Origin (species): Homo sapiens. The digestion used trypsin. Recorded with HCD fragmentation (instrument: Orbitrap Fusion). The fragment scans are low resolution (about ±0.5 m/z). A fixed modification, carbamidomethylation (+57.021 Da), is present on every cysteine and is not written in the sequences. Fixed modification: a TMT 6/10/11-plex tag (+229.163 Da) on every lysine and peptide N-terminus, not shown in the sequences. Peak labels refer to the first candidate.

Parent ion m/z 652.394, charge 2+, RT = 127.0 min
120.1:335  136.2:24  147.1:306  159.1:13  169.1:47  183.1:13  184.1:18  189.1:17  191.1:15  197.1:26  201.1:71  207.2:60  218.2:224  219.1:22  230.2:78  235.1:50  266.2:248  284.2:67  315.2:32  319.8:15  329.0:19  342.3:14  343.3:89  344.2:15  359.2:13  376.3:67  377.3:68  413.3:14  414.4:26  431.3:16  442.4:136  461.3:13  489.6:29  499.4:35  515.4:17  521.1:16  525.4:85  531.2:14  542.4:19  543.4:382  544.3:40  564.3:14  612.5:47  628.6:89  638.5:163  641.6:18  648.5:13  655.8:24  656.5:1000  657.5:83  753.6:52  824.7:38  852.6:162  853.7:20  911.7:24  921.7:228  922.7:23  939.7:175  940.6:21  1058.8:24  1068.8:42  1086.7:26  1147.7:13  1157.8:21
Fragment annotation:
147.1: y1
218.2: y2
343.3: b1
442.4: b2
543.4: b3
656.5: b4
753.6: b5
852.6: b6
939.7: b7
1086.7: b8
1157.8: b9
201.1: y2-NH3
525.4: b3-H2O
638.5: b4-H2O
921.7: b7-H2O
1068.8: b8-H2O
315.2: a1
414.4: a2
628.6: a4
824.7: a6
911.7: a7
1058.8: a8
120.1: immonium F
544.3: b3 isotope
657.5: b4 isotope
853.7: b6 isotope
940.6: b7 isotope
Ranked matches:
#1 LVTLPVSFAQ (prob. 0.99)
Modified residues: only the fixed ones | Monoisotopic mass: 1302.7750 Da | Bonds covered: 9 of 9 | Protein's organism: Homo sapiens | Measured neutral mass: 1302.773 Da | Order taken from the database: none